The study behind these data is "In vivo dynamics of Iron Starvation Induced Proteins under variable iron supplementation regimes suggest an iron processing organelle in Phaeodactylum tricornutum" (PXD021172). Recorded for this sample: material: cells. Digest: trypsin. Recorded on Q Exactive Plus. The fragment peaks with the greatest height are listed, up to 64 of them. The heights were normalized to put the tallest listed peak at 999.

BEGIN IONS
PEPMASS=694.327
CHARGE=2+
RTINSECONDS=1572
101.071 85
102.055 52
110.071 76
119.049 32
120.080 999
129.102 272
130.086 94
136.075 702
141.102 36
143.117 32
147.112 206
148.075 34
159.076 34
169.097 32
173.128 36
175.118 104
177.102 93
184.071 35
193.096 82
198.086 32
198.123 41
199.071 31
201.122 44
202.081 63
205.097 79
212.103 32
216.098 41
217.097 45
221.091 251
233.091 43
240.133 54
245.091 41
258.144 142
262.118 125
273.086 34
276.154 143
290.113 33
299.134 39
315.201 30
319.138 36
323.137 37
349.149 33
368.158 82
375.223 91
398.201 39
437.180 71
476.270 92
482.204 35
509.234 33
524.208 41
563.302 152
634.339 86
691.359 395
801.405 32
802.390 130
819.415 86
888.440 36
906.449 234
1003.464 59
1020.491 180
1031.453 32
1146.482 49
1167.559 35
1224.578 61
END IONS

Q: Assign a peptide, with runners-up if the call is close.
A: YGFNSQGASTVEK
How sure: 0.99

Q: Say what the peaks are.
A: 147.11 [y1+]; 276.15 [y2+]; 375.22 [y3+]; 476.27 [y4+]; 563.30 [y5+]; 634.34 [y6+]; 691.36 [y7+]; 819.42 [y8+]; 906.45 [y9+]; 1020.49 [y10+]; 1167.56 [y11+]; 1224.58 [y12+]; 221.09 [b2+]; 368.16 [b3+]; 482.20 [b4+]; 129.10 [y1-H2O+]; 130.09 [y1-NH3+]; 258.14 [y2-H2O+]; 801.41 [y8-H2O+]; 802.39 [y8-NH3+]; 888.44 [y9-H2O+]; 1003.46 [y10-NH3+]; 193.10 [a2+]; 159.08 [internal AS]; 173.13 [internal TV-CO]; 177.10 [internal GF-CO]; 184.07 [internal NS-H2O]; 198.09 [internal SQ-H2O]; 201.12 [internal TV]; 202.08 [internal NS]; 205.10 [internal GF]; 216.10 [internal SQ]; 262.12 [internal FN]; 319.14 [internal GFN]; 349.15 [internal FNS]; 101.07 [immonium Q]; 102.06 [immonium E]; 120.08 [immonium F]; 136.08 [immonium Y]

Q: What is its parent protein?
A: Dihydroorotate dehydrogenase (quinone), mitochondrial (PTTT1_LOCUS23700, A0A8J9TME6), residues 159 to 171.

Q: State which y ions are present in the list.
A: y1, y2, y3, y4, y5, y6, y7, y8, y9, y10, y11 and y12.

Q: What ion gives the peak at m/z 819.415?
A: m/z 819.415 is assigned as y8+, that is, the last 8 residues (QGASTVEK), charge 1+.

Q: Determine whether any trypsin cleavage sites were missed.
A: The peptide contains none.